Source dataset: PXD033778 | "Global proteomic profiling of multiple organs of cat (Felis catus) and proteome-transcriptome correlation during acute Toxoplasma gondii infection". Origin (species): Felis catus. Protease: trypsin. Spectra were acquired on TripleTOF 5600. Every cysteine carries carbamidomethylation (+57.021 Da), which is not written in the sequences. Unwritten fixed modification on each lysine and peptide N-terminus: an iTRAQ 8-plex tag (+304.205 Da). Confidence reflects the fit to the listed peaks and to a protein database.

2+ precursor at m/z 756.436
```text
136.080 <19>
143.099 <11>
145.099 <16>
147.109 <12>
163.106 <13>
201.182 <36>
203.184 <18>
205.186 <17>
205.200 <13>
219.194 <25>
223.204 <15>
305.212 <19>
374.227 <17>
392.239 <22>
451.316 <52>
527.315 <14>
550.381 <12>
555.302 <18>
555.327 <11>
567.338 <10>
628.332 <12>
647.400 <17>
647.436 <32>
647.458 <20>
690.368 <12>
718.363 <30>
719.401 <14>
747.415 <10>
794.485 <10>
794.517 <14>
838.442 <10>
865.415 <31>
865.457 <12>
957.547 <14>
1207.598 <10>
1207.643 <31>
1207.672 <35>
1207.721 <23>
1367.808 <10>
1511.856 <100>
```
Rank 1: SYYFPVK
Certainty: confident, 99%
Modified residues: only the fixed ones | Chemical formula: C60[13C]14H110N14[15N]2O17 | Theoretical neutral mass: 1510.8645 Da | Bond coverage: 6 of 6 | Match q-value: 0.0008 | Protein match: Splicing factor 3B subunit 3 (SF3B3, M3WBJ5) | Species: Felis catus | Order not shown by the fragments: none
Peak annotations:
305.212	intact tag
392.239	b1
451.316	y1
527.315	a2
550.381	y2
555.302	b2
647.436	y3
690.368	a3
718.363	b3
747.415	precursor-H2O²⁺
794.517	y4
865.457	b4
957.547	y5
1511.856	precursor